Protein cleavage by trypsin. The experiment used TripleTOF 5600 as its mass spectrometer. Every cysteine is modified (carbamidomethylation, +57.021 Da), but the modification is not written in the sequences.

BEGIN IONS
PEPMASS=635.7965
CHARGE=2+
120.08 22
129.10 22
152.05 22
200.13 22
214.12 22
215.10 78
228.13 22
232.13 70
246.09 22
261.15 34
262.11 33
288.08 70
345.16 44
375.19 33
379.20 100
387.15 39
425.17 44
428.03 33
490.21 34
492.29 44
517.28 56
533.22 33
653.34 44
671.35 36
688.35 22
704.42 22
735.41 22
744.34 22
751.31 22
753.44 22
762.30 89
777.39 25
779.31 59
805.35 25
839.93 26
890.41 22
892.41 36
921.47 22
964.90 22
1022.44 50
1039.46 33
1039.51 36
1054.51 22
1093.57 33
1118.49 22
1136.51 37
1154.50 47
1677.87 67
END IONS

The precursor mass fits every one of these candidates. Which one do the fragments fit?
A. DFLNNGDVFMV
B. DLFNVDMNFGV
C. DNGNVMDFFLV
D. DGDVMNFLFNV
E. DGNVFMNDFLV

DGDVMNFLFNV (D). For the b and y ions, the match counts are 1 for A, 0 for B, 0 for C, 7 for D and 0 for E.

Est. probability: 99%
Annotated peaks:
- y2-18, 214.12
- y2, 232.13
- b3, 288.08
- int. VMN, 345.16
- y3, 379.20
- b4, 387.15
- y4, 492.29
- a7, 751.31
- b7, 779.31
- b9-17, 1022.44
- b9, 1039.46